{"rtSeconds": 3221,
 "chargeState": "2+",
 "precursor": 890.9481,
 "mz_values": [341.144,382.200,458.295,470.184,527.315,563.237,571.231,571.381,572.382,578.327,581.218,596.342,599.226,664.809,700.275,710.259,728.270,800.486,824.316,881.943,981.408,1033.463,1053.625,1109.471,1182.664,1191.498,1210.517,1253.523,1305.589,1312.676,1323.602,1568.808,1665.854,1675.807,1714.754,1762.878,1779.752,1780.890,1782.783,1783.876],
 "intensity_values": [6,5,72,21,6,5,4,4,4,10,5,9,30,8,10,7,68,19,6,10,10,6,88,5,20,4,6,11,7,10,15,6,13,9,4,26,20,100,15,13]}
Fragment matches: {"458.30": "y4", "571.38": "y5", "800.49": "y7", "1053.63": "y10", "527.32": "y10^2+", "1182.66": "y11", "1568.81": "y14", "1665.85": "y15", "341.14": "b3", "470.18": "b4", "599.23": "b5", "728.27": "b6", "981.41": "b9", "1109.47": "b10", "1210.52": "b11", "1323.60": "b12", "581.22": "b5-H2O", "710.26": "b6-H2O", "1305.59": "b12-H2O", "571.23": "a5", "700.28": "a6", "881.94": "precursor-H2O^2+", "1780.89": "precursor"}
Leading candidate: DPQEEEPGVQTIPLTK
Reliability: 99%
Also possible: none in contention
Precursor error: -4.2 ppm; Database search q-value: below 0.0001; Protein: Macrophage stimulating 1 (mst1, A0A8D0A2A7); Protein positions: 600-615; Observed mass: 1779.882 Da; Order taken from the database: P7-V9, P13-K16

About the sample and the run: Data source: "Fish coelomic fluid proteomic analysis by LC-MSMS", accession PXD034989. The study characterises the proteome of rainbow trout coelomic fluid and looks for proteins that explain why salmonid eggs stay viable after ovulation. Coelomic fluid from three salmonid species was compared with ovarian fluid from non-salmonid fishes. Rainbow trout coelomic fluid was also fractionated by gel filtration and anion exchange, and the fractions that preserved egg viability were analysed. Enzyme used for proteolysis: trypsin. Measurements were performed with timsTOF Pro as the instrument.